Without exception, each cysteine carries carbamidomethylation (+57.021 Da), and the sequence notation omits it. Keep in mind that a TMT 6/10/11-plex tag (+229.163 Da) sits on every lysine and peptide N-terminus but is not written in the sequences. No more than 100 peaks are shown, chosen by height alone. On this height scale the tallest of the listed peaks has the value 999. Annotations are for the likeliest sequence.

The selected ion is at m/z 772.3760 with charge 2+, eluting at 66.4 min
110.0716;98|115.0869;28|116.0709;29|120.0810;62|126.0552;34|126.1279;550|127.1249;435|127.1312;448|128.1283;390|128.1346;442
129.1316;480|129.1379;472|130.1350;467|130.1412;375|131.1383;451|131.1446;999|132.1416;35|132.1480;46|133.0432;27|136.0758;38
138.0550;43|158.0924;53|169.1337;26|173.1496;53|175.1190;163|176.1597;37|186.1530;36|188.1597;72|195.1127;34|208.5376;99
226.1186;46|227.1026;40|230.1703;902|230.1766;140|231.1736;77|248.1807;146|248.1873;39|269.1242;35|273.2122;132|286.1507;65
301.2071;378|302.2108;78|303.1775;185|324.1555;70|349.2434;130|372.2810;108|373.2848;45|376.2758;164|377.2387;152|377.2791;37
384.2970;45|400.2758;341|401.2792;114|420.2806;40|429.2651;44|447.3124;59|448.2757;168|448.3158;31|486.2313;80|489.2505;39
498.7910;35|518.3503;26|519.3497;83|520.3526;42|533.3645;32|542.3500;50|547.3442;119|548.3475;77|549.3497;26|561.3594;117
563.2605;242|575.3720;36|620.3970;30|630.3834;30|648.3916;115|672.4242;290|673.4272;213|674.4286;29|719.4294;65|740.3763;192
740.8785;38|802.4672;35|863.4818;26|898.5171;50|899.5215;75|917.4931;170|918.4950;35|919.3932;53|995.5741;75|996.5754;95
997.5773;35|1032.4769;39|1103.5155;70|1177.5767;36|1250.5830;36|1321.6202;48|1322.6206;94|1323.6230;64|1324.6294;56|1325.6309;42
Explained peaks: 175.1190 [y1] | 303.1775 [y2] | 563.2605 [y4] | 377.2387 [b1] | 448.2757 [b2] | 561.3594 [b3] | 648.3916 [b4] | 719.4294 [b5] | 158.0924 [y1-17] | 286.1507 [y2-17] | 919.3932 [y8-64] | 1032.4769 [y9-64] | 1103.5155 [y10-64] | 630.3834 [b4-18] | 802.4672 [b6-64] | 917.4931 [b7-64] | 1177.5767 [b9-64] | 349.2434 [a1] | 420.2806 [a2] | 533.3645 [a3] | 620.3970 [a4] | 740.3763 [p-64(2+)] | 120.0810 [imm F] | 230.1703 [intact tag] | 126.1279 [tag reporter] | 127.1249 [tag reporter] | 127.1312 [tag reporter] | 128.1283 [tag reporter] | 128.1346 [tag reporter] | 129.1316 [tag reporter] | 129.1379 [tag reporter] | 130.1350 [tag reporter] | 130.1412 [tag reporter] | 131.1383 [tag reporter] | 131.1446 [tag reporter] | 132.1416 [tag reporter iso1] | 132.1480 [tag reporter iso1] | 231.1736 [intact tag iso1] | 740.8785 [p-64(2+) iso1] | 918.4950 [b7-64 iso1]
Sequence: FALSAM[Oxidation]DMEQR
How sure: secure, 99%
PTMs: oxidation on M6; Cleavages seen: 8 of 10; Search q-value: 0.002; From protein: Glutaminase kidney isoform, mitochondrial (GLS, O94925); Neutral mass: 1542.737 Da

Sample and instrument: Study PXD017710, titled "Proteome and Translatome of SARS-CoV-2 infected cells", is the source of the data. The biological source of the sample is Homo sapiens. Experimental condition: run type: fraction series; material: cells; fraction: 5. Proteins were subjected to digestion with trypsin. Setup: Q Exactive HF, HCD.